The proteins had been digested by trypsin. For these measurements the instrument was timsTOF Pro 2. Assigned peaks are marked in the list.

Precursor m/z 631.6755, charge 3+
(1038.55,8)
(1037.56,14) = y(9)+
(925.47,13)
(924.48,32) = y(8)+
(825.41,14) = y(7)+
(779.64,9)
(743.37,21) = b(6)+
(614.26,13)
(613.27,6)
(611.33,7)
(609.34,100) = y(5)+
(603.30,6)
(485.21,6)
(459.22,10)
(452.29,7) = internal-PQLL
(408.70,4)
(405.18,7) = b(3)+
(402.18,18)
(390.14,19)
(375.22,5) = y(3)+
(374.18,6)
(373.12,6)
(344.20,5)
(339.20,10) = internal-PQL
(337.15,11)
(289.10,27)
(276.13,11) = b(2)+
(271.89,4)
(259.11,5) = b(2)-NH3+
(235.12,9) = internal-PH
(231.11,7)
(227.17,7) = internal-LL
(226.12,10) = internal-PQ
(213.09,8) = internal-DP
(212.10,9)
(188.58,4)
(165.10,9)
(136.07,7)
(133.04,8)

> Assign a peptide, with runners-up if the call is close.
1. FQEPQLLIVTDPHLDK (99%)

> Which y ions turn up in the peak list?
y3, y5, y7, y8 and y9.

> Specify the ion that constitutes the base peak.
The ion y(5)+ accounts for m/z 609.34: the last 5 residues (PHLDK), charge 1+.

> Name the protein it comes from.
Small ribosomal subunit protein uS2 (GSPATT00020499001, A0DUX0), residues 113 to 128.

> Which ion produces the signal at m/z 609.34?
At m/z 609.34 the ion is y(5)+, which denotes the last 5 residues (PHLDK), charge 1+.